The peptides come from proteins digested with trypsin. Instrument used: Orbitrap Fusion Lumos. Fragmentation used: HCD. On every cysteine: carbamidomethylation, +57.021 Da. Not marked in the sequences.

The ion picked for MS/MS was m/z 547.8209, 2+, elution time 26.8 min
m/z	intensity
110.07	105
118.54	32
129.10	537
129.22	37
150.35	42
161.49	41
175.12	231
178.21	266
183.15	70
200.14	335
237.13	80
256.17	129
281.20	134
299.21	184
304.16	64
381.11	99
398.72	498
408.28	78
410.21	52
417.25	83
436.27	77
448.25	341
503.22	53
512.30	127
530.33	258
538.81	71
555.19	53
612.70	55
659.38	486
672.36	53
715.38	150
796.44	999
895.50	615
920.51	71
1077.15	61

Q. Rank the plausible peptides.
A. AKVHELIER (confident)

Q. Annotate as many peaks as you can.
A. 175.12 y1, 304.16 y2, 417.25 y3, 530.33 y4, 659.38 y5, 796.44 y6, 398.72 y6^2, 895.50 y7, 448.25 y7^2, 512.30 y8^2, 200.14 b2, 299.21 b3, 436.27 b4, 281.20 b3-H2O, 538.81 parent-H2O^2, 237.13 internal-VH, 110.07 imm(H)

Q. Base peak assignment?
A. The peak at m/z 796.44 is assigned to y6, which represents the last 6 residues (HELIER), charge 1+.

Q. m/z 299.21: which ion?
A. The ion observed at m/z 299.21 is b3. It represents the first 3 residues (AKV), charge 1+.

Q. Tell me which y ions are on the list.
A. y1, y2, y3, y4, y5, y6, y7 and y8.